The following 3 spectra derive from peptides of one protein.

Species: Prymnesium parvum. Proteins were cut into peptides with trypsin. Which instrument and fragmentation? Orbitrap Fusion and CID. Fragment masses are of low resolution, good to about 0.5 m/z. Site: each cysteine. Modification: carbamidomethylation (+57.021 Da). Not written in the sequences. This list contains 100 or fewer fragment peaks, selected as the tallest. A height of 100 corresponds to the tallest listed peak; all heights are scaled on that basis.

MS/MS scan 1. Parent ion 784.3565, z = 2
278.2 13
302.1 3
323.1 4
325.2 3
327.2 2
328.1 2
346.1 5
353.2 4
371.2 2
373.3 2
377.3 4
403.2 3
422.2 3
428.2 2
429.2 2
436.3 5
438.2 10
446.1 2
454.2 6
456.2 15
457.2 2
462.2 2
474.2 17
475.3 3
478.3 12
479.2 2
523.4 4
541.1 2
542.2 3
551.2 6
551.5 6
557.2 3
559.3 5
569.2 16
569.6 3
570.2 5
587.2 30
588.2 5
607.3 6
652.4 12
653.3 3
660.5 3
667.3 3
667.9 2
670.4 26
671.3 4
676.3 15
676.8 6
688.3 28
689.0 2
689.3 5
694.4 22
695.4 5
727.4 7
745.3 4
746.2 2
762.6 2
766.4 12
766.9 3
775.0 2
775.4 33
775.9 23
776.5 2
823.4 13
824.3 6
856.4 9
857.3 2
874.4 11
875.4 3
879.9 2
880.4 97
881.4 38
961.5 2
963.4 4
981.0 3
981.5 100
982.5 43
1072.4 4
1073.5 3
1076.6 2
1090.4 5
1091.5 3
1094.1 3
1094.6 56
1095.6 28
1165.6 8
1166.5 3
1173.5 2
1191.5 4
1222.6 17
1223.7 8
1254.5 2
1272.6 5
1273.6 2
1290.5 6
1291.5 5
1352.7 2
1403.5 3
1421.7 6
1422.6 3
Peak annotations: y2 +MK = 278.2, y3 +V = 377.3, y4 +T = 478.3, y5 +E = 607.3, y6 +S = 694.4, y7 +E = 823.4, y8 +G = 880.4, y9 +T = 981.5, y10 +L = 1094.6, y11 +A = 1165.6, y12 +G = 1222.6, b3 +TDE = 346.1, b4 +G = 403.2, b5 +A = 474.2, b6 +L = 587.2, b7 +T = 688.3, b8 +G = 745.3, b9 +E = 874.4, b12 +SET = 1191.5, b13 +V = 1290.5, b14 +M = 1421.7, y9-H2O = 963.4, y10-H2O = 1076.6, b3-H2O = 328.1, b5-H2O = 456.2, b6-H2O = 569.2, b7-H2O = 670.4, b8-H2O = 727.4, b9-H2O = 856.4, b11-H2O = 1072.4, b12-H2O = 1173.5, b13-H2O = 1272.6, a6 = 559.3, y6-H2O or y13 2+ = 676.3, precursor-H2O 2+ = 775.4, b5 iso1 = 475.3, y4 iso1 = 479.2, b6 iso1 = 588.2, b7-H2O iso1 = 671.3, y6 iso1 = 695.4, b8 iso1 = 746.2, y7 iso1 = 824.3, b9-H2O iso1 = 857.3, b9 iso1 = 875.4, y8 iso1 = 881.4, y9 iso1 = 982.5, b11-H2O iso1 = 1073.5, y10 iso1 = 1095.6, y11 iso1 = 1166.5, y12 iso1 = 1223.7, b13 iso1 = 1291.5, b14 iso1 = 1422.6
ID: TDEGALTGESETVMK
Confidence: 99%

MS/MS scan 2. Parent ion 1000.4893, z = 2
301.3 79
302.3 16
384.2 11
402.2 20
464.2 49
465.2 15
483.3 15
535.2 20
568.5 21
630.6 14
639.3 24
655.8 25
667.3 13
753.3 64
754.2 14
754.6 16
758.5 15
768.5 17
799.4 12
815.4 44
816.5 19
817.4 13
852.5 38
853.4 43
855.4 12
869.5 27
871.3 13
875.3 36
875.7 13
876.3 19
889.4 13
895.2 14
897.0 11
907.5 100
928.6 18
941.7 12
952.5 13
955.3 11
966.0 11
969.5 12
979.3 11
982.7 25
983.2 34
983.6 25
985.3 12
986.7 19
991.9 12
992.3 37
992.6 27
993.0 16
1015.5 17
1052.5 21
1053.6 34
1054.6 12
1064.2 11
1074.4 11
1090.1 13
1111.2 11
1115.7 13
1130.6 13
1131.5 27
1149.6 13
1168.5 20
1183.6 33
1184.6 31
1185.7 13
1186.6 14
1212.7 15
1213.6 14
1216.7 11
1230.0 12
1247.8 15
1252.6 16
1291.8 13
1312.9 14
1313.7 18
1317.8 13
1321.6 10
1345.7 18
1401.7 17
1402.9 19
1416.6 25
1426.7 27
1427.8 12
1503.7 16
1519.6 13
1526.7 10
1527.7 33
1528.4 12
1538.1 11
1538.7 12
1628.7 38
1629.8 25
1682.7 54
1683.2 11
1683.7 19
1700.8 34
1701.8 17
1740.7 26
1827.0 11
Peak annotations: y3 +PGK = 301.3, y4 +Y = 464.2, y5 +A = 535.2, y7 +SM = 753.3, y8 +V = 852.5, y10 +TV = 1052.5, y11 +M = 1183.6, y14 +TNQ = 1526.7, y16 +LT = 1740.7, b12 = 1247.8, b8-H2O = 799.4, b11-H2O = 1130.6, b11-NH3 = 1131.5, b15-NH3 = 1519.6, b16-NH3 = 1682.7, y4 iso1 = 465.2, y7 iso1 = 754.2
ID: TGTLTTNQMTVVSMAYPGK
Confidence: 99%

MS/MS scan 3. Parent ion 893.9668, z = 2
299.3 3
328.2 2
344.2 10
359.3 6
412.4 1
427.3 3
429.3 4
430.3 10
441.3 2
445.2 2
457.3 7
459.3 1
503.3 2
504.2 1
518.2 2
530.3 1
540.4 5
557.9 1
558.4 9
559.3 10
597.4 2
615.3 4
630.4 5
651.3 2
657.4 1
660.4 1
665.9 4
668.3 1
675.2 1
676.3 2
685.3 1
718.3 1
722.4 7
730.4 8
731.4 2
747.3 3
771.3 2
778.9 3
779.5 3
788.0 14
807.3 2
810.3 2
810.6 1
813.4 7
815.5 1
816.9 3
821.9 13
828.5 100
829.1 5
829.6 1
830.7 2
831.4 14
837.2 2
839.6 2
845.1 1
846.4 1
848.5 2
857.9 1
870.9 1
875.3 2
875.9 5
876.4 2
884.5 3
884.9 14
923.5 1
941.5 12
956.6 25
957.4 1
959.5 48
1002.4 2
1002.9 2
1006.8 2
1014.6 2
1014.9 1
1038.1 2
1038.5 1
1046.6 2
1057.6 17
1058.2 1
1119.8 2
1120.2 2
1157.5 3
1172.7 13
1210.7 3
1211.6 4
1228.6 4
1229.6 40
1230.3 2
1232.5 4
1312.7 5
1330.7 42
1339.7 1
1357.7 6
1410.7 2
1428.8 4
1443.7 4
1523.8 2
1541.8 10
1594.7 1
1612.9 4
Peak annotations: y3 +IAR = 359.3, y4 +A = 430.3, y5 +E = 559.3, y6 +A = 630.4, y8 +PT = 828.5, y9 +Q = 956.6, y10 +T = 1057.6, y11 +D = 1172.7, y12 +G = 1229.6, y13 +T = 1330.7, y13 2+ = 665.9, y14 +I = 1443.7, y14 2+ = 722.4, y15 2+ +M = 788.0, b3 +VIM = 344.2, b4 +I = 457.3, b5 +T = 558.4, b6 +G = 615.3, b7 +D = 730.4, b8 +T = 831.4, b9 +Q = 959.5, b11 +PT = 1157.5, b12 +A = 1228.6, b13 +E = 1357.7, b14 +A = 1428.8, b15 +I = 1541.8, b16 +A = 1612.9, y13-H2O = 1312.7, y15-H2O 2+ = 778.9, b5-H2O = 540.4, b8-H2O = 813.4, b9-H2O = 941.5, b12-H2O = 1210.7, b15-H2O = 1523.8, a4 = 429.3, precursor-H2O 2+ = 884.9, y9 iso1 = 957.4
ID: VIMITGDTQPTAEAIAR
Confidence: 99%

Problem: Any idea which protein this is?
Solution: P-type Ca(2+) transporter (AB1Y20_021595, A0AB34JMQ3).

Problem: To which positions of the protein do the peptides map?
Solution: TDEGALTGESETVMK (220-234), TGTLTTNQMTVVSMAYPGK (398-416), VIMITGDTQPTAEAIAR (671-687).

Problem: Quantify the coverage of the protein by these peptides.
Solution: covered=51; length=1084 residues; coverage=5%